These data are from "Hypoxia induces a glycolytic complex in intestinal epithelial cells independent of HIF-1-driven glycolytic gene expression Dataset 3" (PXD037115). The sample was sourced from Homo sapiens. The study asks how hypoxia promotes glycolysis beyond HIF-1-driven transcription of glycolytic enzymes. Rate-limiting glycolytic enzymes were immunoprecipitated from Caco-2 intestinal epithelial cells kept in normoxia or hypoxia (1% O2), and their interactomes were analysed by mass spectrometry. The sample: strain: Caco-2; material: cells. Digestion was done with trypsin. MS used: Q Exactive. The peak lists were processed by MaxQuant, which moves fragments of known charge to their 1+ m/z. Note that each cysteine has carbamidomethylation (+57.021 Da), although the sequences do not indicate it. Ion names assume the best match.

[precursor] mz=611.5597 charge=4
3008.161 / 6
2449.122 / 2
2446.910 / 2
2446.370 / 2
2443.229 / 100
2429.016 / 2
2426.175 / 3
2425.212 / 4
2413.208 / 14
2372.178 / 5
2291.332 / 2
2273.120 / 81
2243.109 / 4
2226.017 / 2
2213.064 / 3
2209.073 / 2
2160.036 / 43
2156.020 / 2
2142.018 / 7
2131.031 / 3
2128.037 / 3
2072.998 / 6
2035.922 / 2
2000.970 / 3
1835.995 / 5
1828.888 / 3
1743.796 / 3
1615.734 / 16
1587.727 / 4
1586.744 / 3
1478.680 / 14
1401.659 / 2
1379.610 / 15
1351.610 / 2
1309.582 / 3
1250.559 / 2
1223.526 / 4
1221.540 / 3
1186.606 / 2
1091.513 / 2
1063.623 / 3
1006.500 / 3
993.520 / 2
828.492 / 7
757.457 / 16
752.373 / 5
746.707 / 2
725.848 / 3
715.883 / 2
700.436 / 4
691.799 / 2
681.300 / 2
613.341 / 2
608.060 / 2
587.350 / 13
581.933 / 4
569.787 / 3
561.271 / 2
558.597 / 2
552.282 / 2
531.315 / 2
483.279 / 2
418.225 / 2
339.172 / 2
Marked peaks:
y(5): 587.350
y(6) +L: 700.436
y(7) +G: 757.457
y(8) +A: 828.492
y(9)^2 +H: 483.279
y(18): 2072.998
y(19) +S: 2160.036
y(20) +L: 2273.120
y(21) +V: 2372.178
y(21)^2: 1186.606
b(9): 1006.500
b(10)^2 +D: 561.271
b(11) +E: 1250.559
b(12) +E: 1379.610
b(13) +V: 1478.680
b(14) +H: 1615.734
b(16) +AG: 1743.796
b(16)^3: 581.933
b(20): 2156.020
y(19)-H2O: 2142.018
b(12)-H2O^2: 681.300
a(12): 1351.610
a(20): 2128.037
precursor: 2443.229
Top candidate: AVLSAEQLRDEEVHAGLGELLR and a calcium ion in place of two protons (+37.947 Da), position not fixed by the fragments (probable)
Source protein: Serpin H1 (SERPINH1, P50454)